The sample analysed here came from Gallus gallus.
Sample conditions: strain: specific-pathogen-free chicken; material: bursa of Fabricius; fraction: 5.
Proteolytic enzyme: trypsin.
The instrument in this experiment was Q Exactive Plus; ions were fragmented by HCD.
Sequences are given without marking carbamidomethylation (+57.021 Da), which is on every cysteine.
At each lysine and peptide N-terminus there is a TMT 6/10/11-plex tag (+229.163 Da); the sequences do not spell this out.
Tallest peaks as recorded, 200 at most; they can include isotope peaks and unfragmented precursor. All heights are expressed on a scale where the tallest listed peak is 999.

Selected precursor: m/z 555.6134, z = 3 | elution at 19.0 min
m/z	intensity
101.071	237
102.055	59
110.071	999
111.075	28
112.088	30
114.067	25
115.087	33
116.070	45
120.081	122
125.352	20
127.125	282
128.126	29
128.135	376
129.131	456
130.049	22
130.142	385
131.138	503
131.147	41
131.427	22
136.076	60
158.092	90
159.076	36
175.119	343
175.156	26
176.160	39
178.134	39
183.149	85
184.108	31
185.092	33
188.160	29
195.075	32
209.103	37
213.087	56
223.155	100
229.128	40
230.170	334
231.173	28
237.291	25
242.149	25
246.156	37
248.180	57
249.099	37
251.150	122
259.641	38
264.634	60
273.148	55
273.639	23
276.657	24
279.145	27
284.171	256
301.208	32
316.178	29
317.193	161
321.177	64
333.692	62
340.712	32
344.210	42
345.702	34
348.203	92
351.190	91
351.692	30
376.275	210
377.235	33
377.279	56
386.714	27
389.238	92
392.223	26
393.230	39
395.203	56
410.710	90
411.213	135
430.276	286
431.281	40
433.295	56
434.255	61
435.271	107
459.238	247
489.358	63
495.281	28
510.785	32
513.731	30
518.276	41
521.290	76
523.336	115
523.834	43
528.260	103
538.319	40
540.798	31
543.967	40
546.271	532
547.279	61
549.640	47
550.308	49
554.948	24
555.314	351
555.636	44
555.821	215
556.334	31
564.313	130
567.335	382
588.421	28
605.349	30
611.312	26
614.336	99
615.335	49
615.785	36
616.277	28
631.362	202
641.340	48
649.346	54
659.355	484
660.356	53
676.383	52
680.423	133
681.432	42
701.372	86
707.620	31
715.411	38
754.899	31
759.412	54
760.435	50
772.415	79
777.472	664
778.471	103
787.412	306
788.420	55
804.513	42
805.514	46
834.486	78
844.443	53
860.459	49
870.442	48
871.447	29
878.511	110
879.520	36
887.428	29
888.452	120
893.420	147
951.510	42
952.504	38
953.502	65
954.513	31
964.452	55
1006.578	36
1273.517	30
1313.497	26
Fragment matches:
m/z 101.07: immonium Q
m/z 102.06: immonium E
m/z 110.07: immonium H
m/z 111.08: immonium H isotope
m/z 112.09: immonium R-17
m/z 120.08: immonium F
m/z 127.13: reporter
m/z 128.13: reporter
m/z 128.14: reporter
m/z 129.13: reporter
m/z 130.14: reporter
m/z 131.14: reporter
m/z 131.15: reporter
m/z 158.09: y1-17
m/z 175.12: y1
m/z 230.17: cleaved tag
m/z 231.17: cleaved tag isotope
m/z 351.19: y5^2
m/z 351.69: y5^2 isotope
m/z 377.24: b1
m/z 386.71: y6^2
m/z 434.26: b2
m/z 435.27: y3
m/z 521.29: b3
m/z 564.31: y4
m/z 615.79: b9^2
m/z 616.28: y10^2
m/z 649.35: b4
m/z 701.37: y5
m/z 772.42: y6
m/z 887.43: y7
m/z 893.42: b6
m/z 964.45: b7
ID: FGSQEDAHEFLR
Posterior probability: 0.99
Competing matches: none close
Modified residues: only the fixed ones
Calculated monoisotopic mass: 1663.8157 Da
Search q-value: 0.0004